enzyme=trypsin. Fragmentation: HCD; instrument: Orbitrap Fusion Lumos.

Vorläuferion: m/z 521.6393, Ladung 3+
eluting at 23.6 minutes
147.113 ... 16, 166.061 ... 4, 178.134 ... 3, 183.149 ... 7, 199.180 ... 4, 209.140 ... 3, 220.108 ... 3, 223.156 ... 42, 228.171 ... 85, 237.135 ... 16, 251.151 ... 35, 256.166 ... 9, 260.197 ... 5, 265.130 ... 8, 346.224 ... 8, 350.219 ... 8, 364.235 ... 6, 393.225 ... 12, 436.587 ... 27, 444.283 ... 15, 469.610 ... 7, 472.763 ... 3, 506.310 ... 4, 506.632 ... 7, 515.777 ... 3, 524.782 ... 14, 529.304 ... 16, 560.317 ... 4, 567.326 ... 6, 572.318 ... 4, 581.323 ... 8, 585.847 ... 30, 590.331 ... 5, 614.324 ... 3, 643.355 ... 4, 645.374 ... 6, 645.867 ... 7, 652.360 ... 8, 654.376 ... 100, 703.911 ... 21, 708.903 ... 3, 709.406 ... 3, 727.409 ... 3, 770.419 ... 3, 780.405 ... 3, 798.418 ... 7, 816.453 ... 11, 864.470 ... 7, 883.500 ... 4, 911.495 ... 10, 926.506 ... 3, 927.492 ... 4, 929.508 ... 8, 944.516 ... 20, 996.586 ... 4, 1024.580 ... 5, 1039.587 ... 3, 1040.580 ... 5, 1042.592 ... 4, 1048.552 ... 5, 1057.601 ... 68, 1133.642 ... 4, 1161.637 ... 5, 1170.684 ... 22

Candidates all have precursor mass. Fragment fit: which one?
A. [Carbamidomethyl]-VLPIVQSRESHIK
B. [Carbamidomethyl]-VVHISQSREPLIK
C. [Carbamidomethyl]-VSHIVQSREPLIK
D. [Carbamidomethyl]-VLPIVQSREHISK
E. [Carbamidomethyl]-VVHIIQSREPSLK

Answer: E

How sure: 85%
Annotated peaks:
- y_1, 147.113
- int VH-28, 209.140
- int HI-28, 223.156
- a_2, 228.171
- int VH, 237.135
- int HI, 251.151
- b_2, 256.166
- y_2, 260.197
- int VHI, 350.219
- int HII, 364.235
- b_3, 393.225
- y_11(3+), 436.587
- y_4, 444.283
- y_12(3+), 469.610
- y_8(2+), 472.763
- b_4, 506.310
- y_9(2+), 529.304
- b_9(2+), 560.317
- y_10(2+), 585.847
- b_11-18(2+), 643.355
- y_11-18(2+), 645.374
- y_11-17(2+), 645.867
- b_11(2+), 652.360
- y_11(2+), 654.376
- y_12(2+), 703.911
- b_12(2+), 708.903
- b_12(2+) 13C, 709.406
- y_7, 816.453
- y_8-18, 926.506
- y_8-17, 927.492
- y_8, 944.516
- y_9-18, 1039.587
- y_9-17, 1040.580
- y_9, 1057.601
- y_10, 1170.684